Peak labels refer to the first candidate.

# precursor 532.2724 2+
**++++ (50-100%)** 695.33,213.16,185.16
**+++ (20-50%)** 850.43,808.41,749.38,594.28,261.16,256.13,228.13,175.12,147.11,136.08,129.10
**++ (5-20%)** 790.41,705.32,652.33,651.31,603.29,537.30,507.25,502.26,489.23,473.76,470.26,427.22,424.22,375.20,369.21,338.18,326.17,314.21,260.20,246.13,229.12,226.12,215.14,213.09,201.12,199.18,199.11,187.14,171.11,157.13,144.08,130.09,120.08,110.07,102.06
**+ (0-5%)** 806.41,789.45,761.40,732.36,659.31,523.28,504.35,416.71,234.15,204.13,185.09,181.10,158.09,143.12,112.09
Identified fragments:
ion	m/z
y1 +R	175.12
y5	507.25
y6 +S	594.28
y7 +T	695.33
y8 +L	808.41
b2 +[+27.9949]-NI	256.13
b3 +L	369.21
b4 +T	470.26
y1-NH3	158.09
y8-H2O	790.41
a2	228.13
imm(R-NH3)	112.09
First choice: [+27.9949]-NILTSSTGSR
How sure: high
Mods: formylation on the N-terminus | Formula: C42H74N14O18 | Theoretical neutral mass: 1062.5306 Da | Precursor mass error: -0.3 ppm | Intensity explained: 32% | Bond coverage: 5 of 9 | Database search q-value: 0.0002 | From protein: Collagen alpha-3(VI) chain (Col6a3, E9PWQ3) | Location: 1115-1124 | Observed mass: 1062.530 Da

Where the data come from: Species: Mus musculus. Sample details: genotype: wild type; material: skeletal muscle; extract: integral membrane fraction (carbonate-extracted); time: adult. The peptides come from proteins digested with trypsin.